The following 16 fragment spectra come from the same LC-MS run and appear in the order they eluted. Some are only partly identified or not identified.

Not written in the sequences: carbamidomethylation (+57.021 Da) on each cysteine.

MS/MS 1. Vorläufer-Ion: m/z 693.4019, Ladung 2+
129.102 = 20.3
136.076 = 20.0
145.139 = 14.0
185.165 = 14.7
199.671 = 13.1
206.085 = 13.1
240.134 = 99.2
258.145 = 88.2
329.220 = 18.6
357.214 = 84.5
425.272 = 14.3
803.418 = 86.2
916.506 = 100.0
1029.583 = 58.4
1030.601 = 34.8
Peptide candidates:
#1 GSLVIIGARPSMGK [uncertain, 45%]
#2 GSLVILGARPSMGK [uncertain, 45%]
The I/L forms fit the peaks equally well.
Labelled peaks (top candidate): 129.102 y1-H2O, 240.134 b3-H2O, 258.145 b3, 329.220 a4, 357.214 b4, 425.272 b9-H2O++, 803.418 y8, 916.506 y9, 1029.583 y10

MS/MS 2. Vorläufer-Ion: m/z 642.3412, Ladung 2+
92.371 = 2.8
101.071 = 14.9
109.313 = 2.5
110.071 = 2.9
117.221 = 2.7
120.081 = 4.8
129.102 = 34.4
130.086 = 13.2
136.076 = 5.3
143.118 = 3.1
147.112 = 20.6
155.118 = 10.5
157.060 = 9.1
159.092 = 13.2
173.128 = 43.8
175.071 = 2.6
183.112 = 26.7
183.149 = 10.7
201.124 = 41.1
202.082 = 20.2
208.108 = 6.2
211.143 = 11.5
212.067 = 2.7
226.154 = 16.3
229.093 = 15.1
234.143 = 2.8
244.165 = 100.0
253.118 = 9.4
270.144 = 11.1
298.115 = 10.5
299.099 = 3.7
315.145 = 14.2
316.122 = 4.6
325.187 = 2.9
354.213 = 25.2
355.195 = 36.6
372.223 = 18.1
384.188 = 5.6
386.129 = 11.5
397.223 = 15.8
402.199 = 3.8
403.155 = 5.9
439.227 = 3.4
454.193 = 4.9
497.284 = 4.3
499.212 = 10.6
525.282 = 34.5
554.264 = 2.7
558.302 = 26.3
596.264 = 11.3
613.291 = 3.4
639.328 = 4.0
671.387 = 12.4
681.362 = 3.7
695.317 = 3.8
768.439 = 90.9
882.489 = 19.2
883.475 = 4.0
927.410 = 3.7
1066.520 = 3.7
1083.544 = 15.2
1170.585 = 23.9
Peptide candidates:
#1 ISSNNPLWQPK [secure, 99%]
Calculated mass: 1282.6670 Da
Labelled peaks: 101.071 imm(Q), 129.102 y1-H2O, 130.086 y1-NH3, 147.112 y1, 157.060 internal SS-H2O, 159.092 imm(W), 173.128 a2, 175.071 internal SS, 183.112 b2-H2O, 183.149 internal PL-CO, 201.124 b2, 202.082 internal SN, 211.143 internal PL, 226.154 y2-H2O, 229.093 internal NN, 244.165 y2, 270.144 b3-H2O, 298.115 internal SNN-H2O, 315.145 internal WQ, 316.122 internal SNN, 325.187 internal NPL, 354.213 y3-H2O, 355.195 y3-NH3, 372.223 y3, 384.188 b4-H2O, 397.223 internal PLW, 402.199 b4, 403.155 internal SSNN, 439.227 internal NNPL, 499.212 b5-NH3, 525.282 internal PLWQ, 558.302 y4, 596.264 b6-NH3, 613.291 b6, 671.387 y5, 768.439 y6, 882.489 y7, 1066.520 y9-NH3, 1083.544 y9, 1170.585 y10

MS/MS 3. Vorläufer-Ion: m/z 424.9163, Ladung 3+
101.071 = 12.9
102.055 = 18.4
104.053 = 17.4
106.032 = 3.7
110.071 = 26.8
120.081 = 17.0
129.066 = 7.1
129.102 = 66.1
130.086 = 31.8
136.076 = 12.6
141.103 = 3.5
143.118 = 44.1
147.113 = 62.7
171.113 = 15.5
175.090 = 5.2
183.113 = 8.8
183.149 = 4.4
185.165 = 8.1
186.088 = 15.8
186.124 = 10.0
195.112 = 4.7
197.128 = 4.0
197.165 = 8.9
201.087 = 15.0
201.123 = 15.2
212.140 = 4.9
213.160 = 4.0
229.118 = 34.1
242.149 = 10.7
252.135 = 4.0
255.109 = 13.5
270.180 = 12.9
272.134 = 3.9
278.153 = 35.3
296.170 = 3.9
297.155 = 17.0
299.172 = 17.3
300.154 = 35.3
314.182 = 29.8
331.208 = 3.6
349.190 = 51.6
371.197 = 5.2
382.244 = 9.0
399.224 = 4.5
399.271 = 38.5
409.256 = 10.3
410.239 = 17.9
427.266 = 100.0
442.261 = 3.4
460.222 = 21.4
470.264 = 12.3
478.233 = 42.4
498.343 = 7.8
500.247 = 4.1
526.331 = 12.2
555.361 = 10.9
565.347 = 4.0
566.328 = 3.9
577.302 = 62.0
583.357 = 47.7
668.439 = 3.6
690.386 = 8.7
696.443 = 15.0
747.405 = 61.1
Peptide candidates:
#1 KGQIVGIVEAMK [secure, 99%]
Calculated mass: 1271.7271 Da
Labelled peaks: 101.071 imm(Q), 102.055 imm(E), 104.053 imm(M), 129.102 y1-H2O, 130.086 y1-NH3, 143.118 internal GI-CO, 147.113 y1, 171.113 internal GI, 185.165 internal IV-CO, 186.088 internal GQ, 186.124 b2, 201.087 internal EA, 201.123 internal VE-CO, 213.160 internal IV, 229.118 internal VE, 242.149 internal QI, 270.180 internal IVG, 278.153 y2, 296.170 b3-H2O, 297.155 b3-NH3, 299.172 internal GQI, 300.154 internal VEA, 314.182 b3, 349.190 y3, 399.224 internal GIVE, 399.271 a4, 409.256 b4-H2O, 410.239 b4-NH3, 427.266 b4, 460.222 y4-H2O, 478.233 y4, 498.343 a5, 526.331 b5, 555.361 a6, 565.347 b6-H2O, 566.328 b6-NH3, 577.302 y5, 583.357 b6, 690.386 y6, 696.443 b7, 747.405 y7

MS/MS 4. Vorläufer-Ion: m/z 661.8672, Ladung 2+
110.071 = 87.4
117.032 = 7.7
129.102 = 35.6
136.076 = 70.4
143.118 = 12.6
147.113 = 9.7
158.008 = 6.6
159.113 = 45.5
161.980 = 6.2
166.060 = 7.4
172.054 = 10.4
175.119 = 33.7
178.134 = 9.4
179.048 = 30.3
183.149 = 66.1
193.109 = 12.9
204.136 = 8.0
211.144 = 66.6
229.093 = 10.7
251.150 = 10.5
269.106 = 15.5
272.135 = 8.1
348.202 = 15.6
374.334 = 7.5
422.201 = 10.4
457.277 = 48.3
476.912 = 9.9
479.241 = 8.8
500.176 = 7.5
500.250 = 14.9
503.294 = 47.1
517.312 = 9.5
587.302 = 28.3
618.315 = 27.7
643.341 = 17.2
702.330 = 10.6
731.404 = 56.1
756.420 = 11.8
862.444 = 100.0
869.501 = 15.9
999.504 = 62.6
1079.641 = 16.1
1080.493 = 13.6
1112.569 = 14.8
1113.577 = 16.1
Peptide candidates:
#1 IPIHMIDTINR [secure, 99%]
Calculated mass: 1321.7176 Da; Taxon: Helicobacter pylori
Labelled peaks: 110.071 imm(H), 175.119 y1, 183.149 a2, 211.144 b2, 251.150 internal IH, 269.106 internal HM, 272.135 y2-NH3, 348.202 internal PIH, 479.241 internal PIHM, 500.250 y8++, 503.294 y4, 618.315 y5, 731.404 y6, 862.444 y7, 999.504 y8

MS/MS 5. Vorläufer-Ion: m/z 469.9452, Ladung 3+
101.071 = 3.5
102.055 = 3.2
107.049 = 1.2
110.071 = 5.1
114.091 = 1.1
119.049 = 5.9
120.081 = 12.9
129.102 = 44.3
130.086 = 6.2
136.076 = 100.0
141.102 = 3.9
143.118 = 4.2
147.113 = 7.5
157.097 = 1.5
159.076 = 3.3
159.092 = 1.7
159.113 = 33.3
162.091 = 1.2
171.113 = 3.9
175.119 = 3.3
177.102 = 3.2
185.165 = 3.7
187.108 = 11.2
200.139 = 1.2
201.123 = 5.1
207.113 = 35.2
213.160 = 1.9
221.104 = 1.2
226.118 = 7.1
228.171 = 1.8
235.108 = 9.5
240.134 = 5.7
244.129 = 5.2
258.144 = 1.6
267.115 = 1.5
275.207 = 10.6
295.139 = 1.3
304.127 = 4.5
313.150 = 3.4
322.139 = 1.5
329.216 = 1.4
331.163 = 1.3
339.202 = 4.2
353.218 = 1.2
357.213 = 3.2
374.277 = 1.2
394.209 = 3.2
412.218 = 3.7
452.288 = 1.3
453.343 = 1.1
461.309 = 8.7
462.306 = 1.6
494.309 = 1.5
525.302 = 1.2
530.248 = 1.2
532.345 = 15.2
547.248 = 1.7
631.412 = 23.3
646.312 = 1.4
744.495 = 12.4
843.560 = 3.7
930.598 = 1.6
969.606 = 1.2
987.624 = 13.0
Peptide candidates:
#1 YASVGSVIVASVKK [secure, 99%]
Calculated mass: 1406.8133 Da; Taxon: Helicobacter pylori
Labelled peaks: 129.102 y1-H2O, 130.086 y1-NH3, 136.076 imm(Y), 143.118 internal VA-CO, 147.113 y1, 157.097 internal VG, 159.076 internal AS, 159.113 internal SV-CO, 171.113 internal VA, 185.165 internal VI-CO, 187.108 internal SV, 207.113 a2, 213.160 internal VI, 226.118 internal SVG-H2O, 228.171 internal VK, 235.108 b2, 240.134 internal ASV-H2O, 244.129 internal SVG, 258.144 internal ASV, 275.207 y2, 304.127 b3-H2O, 322.139 b3, 331.163 internal SVGS, 357.213 internal GSVI, 374.277 y3, 461.309 y4, 494.309 y10++, 532.345 y5, 547.248 b6-H2O, 631.412 y6, 744.495 y7, 843.560 y8, 930.598 y9, 969.606 y10-H2O, 987.624 y10

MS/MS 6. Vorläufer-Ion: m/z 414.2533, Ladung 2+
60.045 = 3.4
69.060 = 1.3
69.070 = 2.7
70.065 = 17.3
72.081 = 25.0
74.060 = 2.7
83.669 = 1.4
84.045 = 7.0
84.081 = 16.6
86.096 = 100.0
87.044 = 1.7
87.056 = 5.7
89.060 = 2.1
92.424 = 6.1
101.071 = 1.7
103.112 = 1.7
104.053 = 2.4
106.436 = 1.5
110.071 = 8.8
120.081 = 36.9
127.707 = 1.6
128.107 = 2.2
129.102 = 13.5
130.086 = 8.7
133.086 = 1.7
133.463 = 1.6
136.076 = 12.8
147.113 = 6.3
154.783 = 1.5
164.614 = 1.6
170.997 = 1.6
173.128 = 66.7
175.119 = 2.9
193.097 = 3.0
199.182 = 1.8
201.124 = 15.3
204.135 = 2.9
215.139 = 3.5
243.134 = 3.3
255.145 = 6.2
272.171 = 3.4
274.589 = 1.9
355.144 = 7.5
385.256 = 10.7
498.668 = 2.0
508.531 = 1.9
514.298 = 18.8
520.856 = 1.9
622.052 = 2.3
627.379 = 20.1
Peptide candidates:
#1 SLLELPR [secure, 99%]
Calculated mass: 826.4913 Da; Taxon: Helicobacter pylori
Labelled peaks: 60.045 a1, 70.065 imm(P), 84.045 imm(E-H2O), 86.096 imm(L/I), 173.128 a2, 175.119 y1, 201.124 b2, 215.139 internal LE-CO, 243.134 internal LE, 255.145 y2-NH3, 272.171 y2, 385.256 y3, 514.298 y4, 627.379 y5

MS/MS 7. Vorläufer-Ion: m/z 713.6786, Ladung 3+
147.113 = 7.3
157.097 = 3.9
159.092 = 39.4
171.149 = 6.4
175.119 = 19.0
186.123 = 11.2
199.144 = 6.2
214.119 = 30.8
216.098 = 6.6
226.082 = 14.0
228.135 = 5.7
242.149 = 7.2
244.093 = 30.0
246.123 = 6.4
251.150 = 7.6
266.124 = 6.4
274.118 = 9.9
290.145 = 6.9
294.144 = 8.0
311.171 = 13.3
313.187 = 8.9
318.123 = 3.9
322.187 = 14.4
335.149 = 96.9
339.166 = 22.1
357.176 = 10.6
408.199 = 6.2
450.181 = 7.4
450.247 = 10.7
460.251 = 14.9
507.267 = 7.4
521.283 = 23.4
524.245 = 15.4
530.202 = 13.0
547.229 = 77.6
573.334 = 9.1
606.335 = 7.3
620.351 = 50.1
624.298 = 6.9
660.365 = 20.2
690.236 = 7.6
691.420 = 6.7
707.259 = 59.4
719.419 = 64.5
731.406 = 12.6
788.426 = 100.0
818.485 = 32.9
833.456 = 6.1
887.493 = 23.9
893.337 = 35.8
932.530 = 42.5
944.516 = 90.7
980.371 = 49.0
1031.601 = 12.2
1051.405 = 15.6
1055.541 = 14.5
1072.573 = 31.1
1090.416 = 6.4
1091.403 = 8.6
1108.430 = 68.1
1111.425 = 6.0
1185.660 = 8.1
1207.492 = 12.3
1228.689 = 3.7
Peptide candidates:
#1 IAHQAVVVNVGASWCPDCR [secure, 99%]
Calculated mass: 2138.0150 Da
Labelled peaks: 157.097 internal VG, 159.092 imm(W), 171.149 internal VV-CO, 175.119 y1, 186.123 internal VN-CO, 199.144 internal VV, 214.119 internal VN, 216.098 internal GAS, 228.135 internal VGA, 266.124 internal HQ, 274.118 y4++, 313.187 internal VVN, 318.123 y2-NH3, 322.187 b3, 335.149 y2, 408.199 internal AHQA, 450.181 y3, 450.247 b4, 521.283 b5, 530.202 y4-NH3, 547.229 y4, 620.351 b6, 690.236 y5-NH3, 691.420 a7, 707.259 y5, 719.419 b7, 818.485 b8, 893.337 y6, 932.530 b9, 980.371 y7, 1031.601 b10, 1051.405 y8, 1090.416 y9-H2O, 1091.403 y9-NH3, 1108.430 y9, 1207.492 y10, 1228.689 b13-H2O

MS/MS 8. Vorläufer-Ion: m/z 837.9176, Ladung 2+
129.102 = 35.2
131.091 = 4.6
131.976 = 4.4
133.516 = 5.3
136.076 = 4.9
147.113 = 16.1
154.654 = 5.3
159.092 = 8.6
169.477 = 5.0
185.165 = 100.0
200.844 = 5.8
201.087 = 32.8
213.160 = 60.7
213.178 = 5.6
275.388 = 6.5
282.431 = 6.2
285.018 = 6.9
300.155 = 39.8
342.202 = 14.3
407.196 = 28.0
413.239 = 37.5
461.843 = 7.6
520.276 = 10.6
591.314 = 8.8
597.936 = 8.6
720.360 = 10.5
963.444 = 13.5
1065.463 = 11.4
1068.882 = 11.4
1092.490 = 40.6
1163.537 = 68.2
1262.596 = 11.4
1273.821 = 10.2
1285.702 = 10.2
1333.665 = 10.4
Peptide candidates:
#1 LVEAVAEQDEALMEK [secure, 99%]
Calculated mass: 1673.8182 Da; Taxon: Helicobacter pylori
Labelled peaks: 129.102 y1-H2O, 147.113 y1, 185.165 a2, 201.087 internal EA, 213.160 b2, 300.155 internal VEA, 342.202 b3, 407.196 y3, 413.239 b4, 520.276 y4, 591.314 y5, 720.360 y6, 963.444 y8, 1092.490 y9, 1262.596 y11

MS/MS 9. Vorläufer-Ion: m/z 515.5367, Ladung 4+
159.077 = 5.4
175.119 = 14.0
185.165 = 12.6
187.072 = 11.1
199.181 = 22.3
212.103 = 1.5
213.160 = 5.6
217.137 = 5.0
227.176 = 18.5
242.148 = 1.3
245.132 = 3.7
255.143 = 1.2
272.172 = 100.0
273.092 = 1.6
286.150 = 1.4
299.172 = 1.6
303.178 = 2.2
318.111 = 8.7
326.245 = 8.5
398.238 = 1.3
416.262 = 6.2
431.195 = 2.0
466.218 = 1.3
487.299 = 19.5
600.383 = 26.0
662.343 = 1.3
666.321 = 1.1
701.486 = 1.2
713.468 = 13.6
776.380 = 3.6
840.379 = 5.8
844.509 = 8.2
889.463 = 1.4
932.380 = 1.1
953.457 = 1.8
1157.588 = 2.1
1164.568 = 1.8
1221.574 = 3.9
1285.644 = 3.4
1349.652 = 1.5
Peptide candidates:
#1 ILVIQGPNLNM[+15.9949]LGHRDPR [uncertain, 60%]
Labelled peaks: 175.119 y1, 185.165 internal LV-CO, 199.181 a2, 212.103 internal PN, 213.160 internal LV, 227.176 b2, 242.148 internal IQ, 255.143 y2-NH3, 272.172 y2, 299.172 internal IQG, 326.245 b3, 398.238 internal VIQG, 466.218 internal GHRD, 662.343 y5-H2O

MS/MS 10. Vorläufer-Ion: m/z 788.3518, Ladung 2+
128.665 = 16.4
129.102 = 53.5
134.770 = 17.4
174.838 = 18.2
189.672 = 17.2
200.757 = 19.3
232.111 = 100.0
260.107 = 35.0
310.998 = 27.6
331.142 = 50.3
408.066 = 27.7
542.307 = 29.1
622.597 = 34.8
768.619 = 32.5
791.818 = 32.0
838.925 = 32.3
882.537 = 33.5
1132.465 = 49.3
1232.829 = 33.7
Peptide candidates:
#1 CVAIGECGLDYYR [probable, 90%]
Calculated mass: 1574.6857 Da
Labelled peaks: 232.111 a2, 260.107 b2, 331.142 b3, 1132.465 y9

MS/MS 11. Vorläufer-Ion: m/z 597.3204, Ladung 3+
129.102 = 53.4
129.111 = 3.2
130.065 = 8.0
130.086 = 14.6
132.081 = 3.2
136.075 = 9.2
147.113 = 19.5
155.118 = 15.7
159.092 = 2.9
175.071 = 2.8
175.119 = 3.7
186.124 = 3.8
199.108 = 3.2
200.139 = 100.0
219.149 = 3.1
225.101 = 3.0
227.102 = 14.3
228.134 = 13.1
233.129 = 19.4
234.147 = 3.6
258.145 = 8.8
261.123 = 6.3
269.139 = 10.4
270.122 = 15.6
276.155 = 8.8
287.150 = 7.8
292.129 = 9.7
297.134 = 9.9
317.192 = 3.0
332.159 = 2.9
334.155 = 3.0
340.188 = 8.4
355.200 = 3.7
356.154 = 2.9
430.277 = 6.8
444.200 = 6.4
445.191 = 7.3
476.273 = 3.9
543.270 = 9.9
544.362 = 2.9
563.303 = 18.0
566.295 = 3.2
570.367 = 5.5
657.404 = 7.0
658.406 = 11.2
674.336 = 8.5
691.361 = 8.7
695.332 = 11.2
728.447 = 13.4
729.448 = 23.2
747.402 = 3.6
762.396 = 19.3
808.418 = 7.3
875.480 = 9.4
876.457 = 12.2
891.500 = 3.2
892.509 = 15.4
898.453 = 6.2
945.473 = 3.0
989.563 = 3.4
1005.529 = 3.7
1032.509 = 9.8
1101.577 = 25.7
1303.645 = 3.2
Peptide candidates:
#1 QWFVKPEIAQSSIEK [secure, 99%]
Calculated mass: 1788.9410 Da; Taxon: Helicobacter pylori
Labelled peaks: 129.102 y1-H2O, 130.086 y1-NH3, 147.113 y1, 159.092 imm(W), 258.145 y2-H2O, 276.155 y2, 287.150 a2, 297.134 b2-H2O, 340.188 internal PEI, 355.200 internal KPE, 444.200 b3-H2O, 445.191 b3-NH3, 476.273 y4, 543.270 b4-H2O, 563.303 y5, 674.336 y6-NH3, 691.361 y6, 762.396 y7, 875.480 y8, 1101.577 y10
Apparently also in the isolation window: DSPYANLIAAR (2+), giving 175.119 y1, 317.192 y3, 430.277 y4, 657.404 y6, 891.500 y8

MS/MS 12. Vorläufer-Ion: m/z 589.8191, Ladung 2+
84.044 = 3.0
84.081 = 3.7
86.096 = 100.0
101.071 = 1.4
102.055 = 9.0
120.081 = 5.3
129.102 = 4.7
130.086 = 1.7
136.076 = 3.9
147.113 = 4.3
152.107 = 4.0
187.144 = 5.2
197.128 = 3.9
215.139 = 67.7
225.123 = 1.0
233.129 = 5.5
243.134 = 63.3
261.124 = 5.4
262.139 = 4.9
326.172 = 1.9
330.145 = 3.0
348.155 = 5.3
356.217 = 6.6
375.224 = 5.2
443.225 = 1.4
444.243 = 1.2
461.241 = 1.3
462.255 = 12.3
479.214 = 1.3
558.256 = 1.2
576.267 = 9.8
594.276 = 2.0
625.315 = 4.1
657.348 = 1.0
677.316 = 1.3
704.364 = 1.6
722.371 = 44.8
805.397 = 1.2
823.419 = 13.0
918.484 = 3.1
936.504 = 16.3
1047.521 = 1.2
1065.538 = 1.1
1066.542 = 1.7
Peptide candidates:
#1 LELTPYSLDK [secure, 99%]
Calculated mass: 1177.6231 Da; Taxon: Helicobacter pylori
Labelled peaks: 84.044 imm(E-H2O), 84.081 imm(K-NH3), 86.096 imm(L/I), 102.055 imm(E), 129.102 y1-H2O, 130.086 y1-NH3, 136.076 imm(Y), 147.113 y1, 215.139 a2, 225.123 b2-H2O, 233.129 internal PY-CO, 243.134 b2, 261.124 internal PY, 262.139 y2, 330.145 internal PYS-H2O, 348.155 internal PYS, 356.217 b3, 375.224 y3, 444.243 y4-H2O, 461.241 internal PYSL, 462.255 y4, 479.214 internal YSLD, 576.267 internal PYSLD, 625.315 y5, 704.364 y6-H2O, 722.371 y6, 823.419 y7, 918.484 y8-H2O, 936.504 y8, 1065.538 y9

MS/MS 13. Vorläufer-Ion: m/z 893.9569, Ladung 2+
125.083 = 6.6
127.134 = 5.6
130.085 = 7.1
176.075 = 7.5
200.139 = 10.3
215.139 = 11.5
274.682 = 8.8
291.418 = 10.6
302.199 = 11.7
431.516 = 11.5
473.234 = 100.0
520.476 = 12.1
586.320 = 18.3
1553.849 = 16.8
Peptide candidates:
#1 ELEQSSDSILVIPNDK [uncertain, 60%]
Labelled peaks: 130.085 y1-NH3, 215.139 a2, 473.234 y4, 586.320 y5

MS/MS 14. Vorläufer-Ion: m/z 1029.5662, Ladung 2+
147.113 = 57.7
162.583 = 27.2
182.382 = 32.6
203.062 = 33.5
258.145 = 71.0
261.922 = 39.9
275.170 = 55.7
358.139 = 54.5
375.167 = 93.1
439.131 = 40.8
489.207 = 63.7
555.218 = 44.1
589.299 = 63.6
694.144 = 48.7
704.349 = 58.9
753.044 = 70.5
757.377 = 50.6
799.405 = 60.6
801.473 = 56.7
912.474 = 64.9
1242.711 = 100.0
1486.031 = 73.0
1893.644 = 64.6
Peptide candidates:
#1 NPYNTLILVNDKGEIVQK [probable, 90%]
Calculated mass: 2057.1157 Da; Taxon: Helicobacter pylori
Labelled peaks: 147.113 y1, 258.145 y2-NH3, 275.170 y2, 358.139 b3-NH3, 375.167 b3, 489.207 b4, 589.299 internal PYNTL, 799.405 b7-NH3, 801.473 y7, 912.474 b8-NH3, 1242.711 y11

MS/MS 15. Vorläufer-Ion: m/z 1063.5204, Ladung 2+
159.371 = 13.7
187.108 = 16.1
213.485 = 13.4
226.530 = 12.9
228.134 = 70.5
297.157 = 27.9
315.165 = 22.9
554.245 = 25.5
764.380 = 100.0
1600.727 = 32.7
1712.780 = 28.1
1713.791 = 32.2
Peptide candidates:
#1 VQSVLYDNDTLNPIYDEK [probable, 90%]
Calculated mass: 2125.0215 Da
Labelled peaks: 187.108 internal SV, 228.134 b2, 297.157 b3-H2O, 315.165 b3, 554.245 y4, 764.380 y6

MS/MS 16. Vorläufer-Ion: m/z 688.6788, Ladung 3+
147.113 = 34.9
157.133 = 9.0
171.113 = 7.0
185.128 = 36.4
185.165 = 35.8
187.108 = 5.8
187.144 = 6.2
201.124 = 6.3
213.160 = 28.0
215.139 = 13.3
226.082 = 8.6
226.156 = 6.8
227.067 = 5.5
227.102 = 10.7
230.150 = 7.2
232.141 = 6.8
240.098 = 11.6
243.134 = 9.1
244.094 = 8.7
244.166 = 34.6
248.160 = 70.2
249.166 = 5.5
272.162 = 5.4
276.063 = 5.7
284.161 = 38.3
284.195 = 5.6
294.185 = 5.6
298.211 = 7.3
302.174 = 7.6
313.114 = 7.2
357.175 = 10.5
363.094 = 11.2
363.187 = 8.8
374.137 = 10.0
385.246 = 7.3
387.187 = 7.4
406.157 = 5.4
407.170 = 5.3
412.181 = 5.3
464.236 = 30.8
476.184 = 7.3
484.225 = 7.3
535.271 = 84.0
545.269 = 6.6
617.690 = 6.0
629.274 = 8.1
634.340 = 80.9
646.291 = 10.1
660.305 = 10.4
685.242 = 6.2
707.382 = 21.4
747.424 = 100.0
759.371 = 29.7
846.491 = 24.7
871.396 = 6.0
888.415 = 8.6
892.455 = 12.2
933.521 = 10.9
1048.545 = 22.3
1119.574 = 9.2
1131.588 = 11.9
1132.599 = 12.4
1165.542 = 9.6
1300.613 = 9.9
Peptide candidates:
#1 IALSCDVEQDSVIVATDTK [secure, 99%]
Calculated mass: 2063.0093 Da; Taxon: Helicobacter pylori
Labelled peaks: 147.113 y1, 157.133 a2, 171.113 internal VA, 185.128 b2, 185.165 internal VI-CO, 187.108 internal SV, 201.124 internal LS, 213.160 internal VI, 230.150 y2-H2O, 244.094 internal QD, 248.160 y2, 272.162 internal ALS, 276.063 internal CD, 284.195 internal IVA, 298.211 b3, 357.175 internal VEQ, 363.094 internal SCD, 363.187 y3, 385.246 b4, 387.187 internal VATD, 464.236 y4, 535.271 y5, 545.269 b5, 634.340 y6, 660.305 b6, 747.424 y7, 759.371 b7, 846.491 y8, 888.415 b8, 933.521 y9, 1048.545 y10

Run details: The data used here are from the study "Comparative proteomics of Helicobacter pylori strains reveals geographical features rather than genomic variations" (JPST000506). The digestion used trypsin.